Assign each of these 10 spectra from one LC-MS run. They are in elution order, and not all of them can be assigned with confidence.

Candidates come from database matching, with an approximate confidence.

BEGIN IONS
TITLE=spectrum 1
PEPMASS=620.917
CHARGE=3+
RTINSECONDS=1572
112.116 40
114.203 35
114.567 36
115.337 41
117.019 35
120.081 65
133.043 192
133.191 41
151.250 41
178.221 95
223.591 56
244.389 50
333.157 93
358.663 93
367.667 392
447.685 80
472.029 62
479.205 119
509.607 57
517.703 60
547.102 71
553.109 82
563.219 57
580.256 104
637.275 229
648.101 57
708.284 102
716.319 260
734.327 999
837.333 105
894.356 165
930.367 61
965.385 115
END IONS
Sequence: FGQSC[Carbamidomethyl]QEQC[Carbamidomethyl]PGTSGC[Carbamidomethyl]R via the M+2 peak
How sure: 99%
Assigned peaks: imm. F 120.081; imm. C(cam) 133.043; b3 333.157; y7-H2O^2 358.663; y7^2 367.667; y8^2 447.685; y4 479.205; y5-NH3 563.219; y5 580.256; y6 637.275; b6 708.284; y7-H2O 716.319; y7 734.327; b7 837.333; y8 894.356; b8 965.385

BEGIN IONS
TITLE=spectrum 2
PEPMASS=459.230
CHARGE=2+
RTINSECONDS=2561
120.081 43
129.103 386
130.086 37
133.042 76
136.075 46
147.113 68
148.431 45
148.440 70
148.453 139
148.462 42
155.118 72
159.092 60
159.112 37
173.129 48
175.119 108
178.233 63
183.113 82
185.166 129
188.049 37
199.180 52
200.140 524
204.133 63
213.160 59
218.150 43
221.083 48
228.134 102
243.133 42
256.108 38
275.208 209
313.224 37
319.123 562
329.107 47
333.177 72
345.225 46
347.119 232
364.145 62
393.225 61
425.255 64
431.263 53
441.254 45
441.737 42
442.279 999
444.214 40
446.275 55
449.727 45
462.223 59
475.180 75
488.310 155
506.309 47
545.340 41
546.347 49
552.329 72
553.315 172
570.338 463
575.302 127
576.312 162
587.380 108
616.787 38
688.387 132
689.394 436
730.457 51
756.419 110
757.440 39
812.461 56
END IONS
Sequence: C[Carbamidomethyl]WQPGIR via the M+1 peak
How sure: 98%
Assigned peaks: a1 133.042; imm. W 159.092; y1 175.119; a2 319.123; b2-H2O 329.107; y3 345.225; b2 347.119; y4-NH3 425.255; y4 442.279; precursor-H2O^2 449.727; b3 475.180; y5-NH3 553.315; y5 570.338; y6 756.419

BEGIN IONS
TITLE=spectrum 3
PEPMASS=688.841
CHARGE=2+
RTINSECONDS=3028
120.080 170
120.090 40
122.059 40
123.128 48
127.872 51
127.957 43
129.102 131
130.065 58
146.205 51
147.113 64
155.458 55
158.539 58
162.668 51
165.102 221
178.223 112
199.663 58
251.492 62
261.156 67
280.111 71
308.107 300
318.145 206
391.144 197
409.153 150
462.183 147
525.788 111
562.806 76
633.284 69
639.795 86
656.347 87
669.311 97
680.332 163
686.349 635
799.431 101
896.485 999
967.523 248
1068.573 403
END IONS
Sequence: FC[Carbamidomethyl]TAPLPVNDNK via the M+1 peak
How sure: 99%
Assigned peaks: imm. F 120.080; y1-H2O 129.102; y1 147.113; y2 261.156; a2 280.111; b2 308.107; b3-H2O 391.144; b3 409.153; b4-H2O 462.183; y10-H2O^2 525.788; y6 686.349; y7 799.431; y8 896.485; y9 967.523; y10 1068.573

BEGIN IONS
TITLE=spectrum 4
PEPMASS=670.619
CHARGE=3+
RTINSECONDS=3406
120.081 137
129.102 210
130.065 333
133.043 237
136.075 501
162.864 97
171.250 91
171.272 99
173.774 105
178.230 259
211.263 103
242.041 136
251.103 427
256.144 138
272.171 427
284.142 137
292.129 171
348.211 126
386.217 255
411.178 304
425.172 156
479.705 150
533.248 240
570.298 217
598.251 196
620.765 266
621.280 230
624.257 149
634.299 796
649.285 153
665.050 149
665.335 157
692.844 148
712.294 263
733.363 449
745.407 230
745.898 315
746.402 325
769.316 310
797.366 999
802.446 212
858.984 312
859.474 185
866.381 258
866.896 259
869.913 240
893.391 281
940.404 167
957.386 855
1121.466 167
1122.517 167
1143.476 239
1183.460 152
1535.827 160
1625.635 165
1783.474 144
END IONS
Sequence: NPDGDVNGPWC[Carbamidomethyl]YTM[Oxidation]NPR via the M+1 peak
How sure: 99%
Assigned peaks: imm. C(cam) 133.043; imm. Y 136.075; PW-CO internal 256.144; y2 272.171; PW internal 284.142; y3 386.217; y4 533.248; b6 598.251; y9^2 620.765; y5 634.299; y10^2 649.285; b7 712.294; y6-CH4SO 733.363; b8 769.316; y6 797.366; b9 866.381; y7 957.386; y8 1143.476

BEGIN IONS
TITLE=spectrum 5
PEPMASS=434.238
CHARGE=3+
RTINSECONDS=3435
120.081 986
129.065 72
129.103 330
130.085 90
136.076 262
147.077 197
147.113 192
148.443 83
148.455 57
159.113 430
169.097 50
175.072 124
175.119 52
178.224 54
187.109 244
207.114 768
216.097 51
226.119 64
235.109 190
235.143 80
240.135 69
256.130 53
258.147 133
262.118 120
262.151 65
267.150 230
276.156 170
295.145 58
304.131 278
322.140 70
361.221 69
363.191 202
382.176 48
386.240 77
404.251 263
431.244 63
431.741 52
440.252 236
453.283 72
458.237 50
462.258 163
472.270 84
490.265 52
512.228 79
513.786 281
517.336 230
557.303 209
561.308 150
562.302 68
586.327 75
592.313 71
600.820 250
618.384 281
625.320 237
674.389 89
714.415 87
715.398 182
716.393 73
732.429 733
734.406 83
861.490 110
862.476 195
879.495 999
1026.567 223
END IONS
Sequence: VSSFFNTLKEK via the M+1 peak
How sure: 99%
Assigned peaks: imm. F 120.081; y1-H2O 129.103; y1-NH3 130.085; SS-CO internal 147.077; y1 147.113; a2 159.113; b2-H2O 169.097; SS internal 175.072; b2 187.109; SF-CO internal 207.114; NT internal 216.097; SF internal 235.109; b3-H2O 256.130; y2-H2O 258.147; FN internal 262.118; FF-CO internal 267.150; y2 276.156; FF internal 295.145; SSF-H2O internal 304.131; SSF internal 322.140; SFF internal 382.176; y3-H2O 386.240; y3 404.251; y7-H2O^2 431.244; y7-NH3^2 431.741; y7^2 440.252; y8^2 513.786; y4 517.336; y9^2 557.303; y10^2 600.820; y5 618.384; y6-H2O 714.415; y6-NH3 715.398; y6 732.429; y7-H2O 861.490; y7-NH3 862.476; y7 879.495; y8 1026.567

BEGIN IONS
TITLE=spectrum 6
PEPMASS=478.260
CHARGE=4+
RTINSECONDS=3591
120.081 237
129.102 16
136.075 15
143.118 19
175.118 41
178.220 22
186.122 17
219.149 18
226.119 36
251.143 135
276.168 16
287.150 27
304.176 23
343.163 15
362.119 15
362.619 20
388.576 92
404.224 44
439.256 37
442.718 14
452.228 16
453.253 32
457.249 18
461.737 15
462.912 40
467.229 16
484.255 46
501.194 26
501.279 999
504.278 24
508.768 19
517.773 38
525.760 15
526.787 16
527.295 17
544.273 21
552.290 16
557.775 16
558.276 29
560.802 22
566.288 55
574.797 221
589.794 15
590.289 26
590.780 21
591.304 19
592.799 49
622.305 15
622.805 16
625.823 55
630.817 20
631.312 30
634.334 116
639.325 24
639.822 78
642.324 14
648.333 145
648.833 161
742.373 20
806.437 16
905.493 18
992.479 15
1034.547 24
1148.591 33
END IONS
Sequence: FRKPYNVENFIPQTR via the M+1 peak
How sure: 99%
Assigned peaks: imm. F 120.081; imm. Y 136.075; y1 175.118; PQ internal 226.119; y4^2 251.143; y2 276.168; b2-NH3 287.150; b2 304.176; NVE internal 343.163; y3 404.224; b7^2 453.253; y4-NH3 484.255; y4 501.279; b8-H2O^2 508.768; b8^2 517.773; y9^2 552.290; b9-NH3^2 566.288; b9^2 574.797; b10-H2O^2 639.325; b10-NH3^2 639.822; b10^2 648.333; b10^2 13C 648.833; b6 806.437; b7 905.493; b8 1034.547; b9 1148.591

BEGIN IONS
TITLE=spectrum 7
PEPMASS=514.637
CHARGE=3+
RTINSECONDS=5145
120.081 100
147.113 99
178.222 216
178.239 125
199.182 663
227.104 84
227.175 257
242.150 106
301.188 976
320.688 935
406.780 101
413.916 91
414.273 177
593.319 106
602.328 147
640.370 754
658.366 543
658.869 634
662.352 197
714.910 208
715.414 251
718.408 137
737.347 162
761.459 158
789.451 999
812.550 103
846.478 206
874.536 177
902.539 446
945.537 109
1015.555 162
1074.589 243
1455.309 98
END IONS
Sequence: LLLQEVALPEIPGK plus a sodium ion in place of a proton (+21.982 Da), site not determined
How sure: 90%
Assigned peaks: y1 147.113; a2 199.182; PE internal 227.104; b2 227.175; LQ internal 242.150; y3 301.188; y6^2 320.688; y4 414.273; y6 640.370; y12^2 658.366; y12^2 13C 658.869; y13^2 714.910; y13^2 13C 715.414; b6 718.408; a7 761.459; b7 789.451; a8 874.536; b8 902.539; y10 1074.589

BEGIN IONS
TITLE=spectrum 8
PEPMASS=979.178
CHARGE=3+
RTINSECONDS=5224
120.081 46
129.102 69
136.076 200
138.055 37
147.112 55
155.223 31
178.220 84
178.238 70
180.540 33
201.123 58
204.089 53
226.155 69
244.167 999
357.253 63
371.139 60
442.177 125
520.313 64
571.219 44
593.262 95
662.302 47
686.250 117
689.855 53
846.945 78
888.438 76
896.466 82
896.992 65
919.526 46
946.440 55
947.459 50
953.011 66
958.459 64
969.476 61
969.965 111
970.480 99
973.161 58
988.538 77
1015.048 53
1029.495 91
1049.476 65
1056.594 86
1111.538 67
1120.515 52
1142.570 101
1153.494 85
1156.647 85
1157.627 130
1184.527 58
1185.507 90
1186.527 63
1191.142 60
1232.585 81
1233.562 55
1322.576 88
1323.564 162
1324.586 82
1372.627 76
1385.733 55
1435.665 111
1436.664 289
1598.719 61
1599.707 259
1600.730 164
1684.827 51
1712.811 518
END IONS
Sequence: RAAVAPEEVSEVIFGHVLAAGC[Carbamidomethyl]GQNPVR via the M+2 peak
How sure: 60%
Assigned peaks: imm. F 120.081; y13^2 689.855; b16^2 846.945; b17^2 896.466; b18^2 953.011; y9 958.459; b19^2 988.538; b20-H2O^2 1015.048; y10 1029.495; y21-NH3^2 1111.538; y11 1142.570

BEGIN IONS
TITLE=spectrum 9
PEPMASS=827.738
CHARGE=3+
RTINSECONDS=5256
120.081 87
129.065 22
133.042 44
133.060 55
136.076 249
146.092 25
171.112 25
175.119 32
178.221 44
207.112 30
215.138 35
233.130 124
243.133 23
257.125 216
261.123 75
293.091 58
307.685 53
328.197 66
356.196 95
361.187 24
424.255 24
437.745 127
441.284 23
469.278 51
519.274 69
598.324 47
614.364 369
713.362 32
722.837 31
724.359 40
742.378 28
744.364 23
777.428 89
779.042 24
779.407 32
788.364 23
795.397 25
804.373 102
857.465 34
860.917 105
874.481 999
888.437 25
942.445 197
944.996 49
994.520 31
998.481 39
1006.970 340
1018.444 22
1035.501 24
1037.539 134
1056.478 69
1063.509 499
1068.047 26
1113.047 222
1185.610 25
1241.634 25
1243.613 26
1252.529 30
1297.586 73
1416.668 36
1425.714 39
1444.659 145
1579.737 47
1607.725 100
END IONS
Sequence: unassigned

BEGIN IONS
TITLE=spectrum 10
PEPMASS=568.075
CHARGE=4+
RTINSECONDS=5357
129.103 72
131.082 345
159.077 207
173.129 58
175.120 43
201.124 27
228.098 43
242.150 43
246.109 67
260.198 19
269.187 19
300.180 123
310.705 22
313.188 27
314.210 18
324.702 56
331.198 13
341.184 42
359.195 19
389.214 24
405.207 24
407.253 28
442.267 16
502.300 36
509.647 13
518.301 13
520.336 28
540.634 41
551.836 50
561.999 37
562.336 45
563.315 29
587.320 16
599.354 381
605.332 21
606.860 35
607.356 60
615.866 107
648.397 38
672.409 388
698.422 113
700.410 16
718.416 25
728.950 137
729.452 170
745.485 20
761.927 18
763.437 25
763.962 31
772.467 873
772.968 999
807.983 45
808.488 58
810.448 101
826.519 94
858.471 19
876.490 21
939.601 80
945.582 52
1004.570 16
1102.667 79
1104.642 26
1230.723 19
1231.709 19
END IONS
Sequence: IRHIQPGAFDVFDRLLELK via the M+2 peak
How sure: 55%
Assigned peaks: y1-H2O 129.103; y2 260.198; b5^2 324.702; b3 407.253; b4 520.336; y14^3 540.634; precursor-NH3^4 563.315; b5 648.397; y13^2 761.927; y14^2 810.448

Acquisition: Peptides were generated by digestion with trypsin. Setup: Orbitrap Fusion Lumos, HCD.